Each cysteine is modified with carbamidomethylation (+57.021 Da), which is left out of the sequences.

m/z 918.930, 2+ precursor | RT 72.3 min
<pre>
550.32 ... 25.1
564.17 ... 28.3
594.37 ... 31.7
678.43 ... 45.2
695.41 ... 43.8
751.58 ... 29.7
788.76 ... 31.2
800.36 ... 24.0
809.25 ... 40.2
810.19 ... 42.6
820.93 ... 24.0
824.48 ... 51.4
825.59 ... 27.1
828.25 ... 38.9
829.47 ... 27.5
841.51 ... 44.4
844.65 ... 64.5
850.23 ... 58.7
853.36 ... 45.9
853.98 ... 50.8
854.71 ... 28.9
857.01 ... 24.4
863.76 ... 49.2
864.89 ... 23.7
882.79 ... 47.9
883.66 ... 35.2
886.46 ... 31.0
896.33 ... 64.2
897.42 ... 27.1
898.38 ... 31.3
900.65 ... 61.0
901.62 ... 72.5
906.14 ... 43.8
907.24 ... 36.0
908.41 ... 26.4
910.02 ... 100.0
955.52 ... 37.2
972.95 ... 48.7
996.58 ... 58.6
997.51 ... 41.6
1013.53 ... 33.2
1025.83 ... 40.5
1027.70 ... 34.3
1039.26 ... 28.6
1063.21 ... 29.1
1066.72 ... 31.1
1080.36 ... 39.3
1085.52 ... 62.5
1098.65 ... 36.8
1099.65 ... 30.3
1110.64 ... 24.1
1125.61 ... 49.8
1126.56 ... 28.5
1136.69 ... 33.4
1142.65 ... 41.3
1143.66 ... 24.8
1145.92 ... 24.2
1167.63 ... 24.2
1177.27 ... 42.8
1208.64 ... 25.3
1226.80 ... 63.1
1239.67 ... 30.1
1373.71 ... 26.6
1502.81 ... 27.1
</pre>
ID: QQADEEKLAETFEGEL 99%
Molecular formula: C78H121N19O32
Theoretical neutral mass: 1835.8425 Da
Explained intensity: 18%
Backbone bonds with an ion: 4 of 15
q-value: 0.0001
Protein: Calcium channel flower homolog (Cacfd1, D4A9I3)
Protein's organism: Rattus norvegicus
Measured neutral mass: 1835.845 Da
Peaks accounted for:
- 594.37: y5
- 695.41: y6
- 824.48: y7
- 825.59: y7 isotope
- 910.02: prec-H2O^2+
- 1013.53: b9
- 1136.69: y10
- 1142.65: b10
- 1143.66: b10 isotope
- 1373.71: b12-NH3
- 1502.81: b13-NH3

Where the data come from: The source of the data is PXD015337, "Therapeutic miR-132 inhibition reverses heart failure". The origin of the sample is Rattus norvegicus. Neonatal rat cardiomyocytes were transfected with pre-miR-132 or a negative control miRNA to study how miR-132 overexpression changes the membrane proteome. The proteomic data support a larger study of antimiR-132 as a heart failure therapy. Membrane protein extraction (Mem-PER kit), urea/thiourea denaturation, DTT/iodoacetamide, acetone precipitation, trypsin digestion, C18 cleanup; nanoLC 2 h gradient, Orbitrap Fusion Lumos, CID MS2 in ion trap; each sample injected twice. The protease here was trypsin. The instrument in this experiment was Orbitrap Fusion Lumos. Fragment m/z values are accurate only to about 0.5.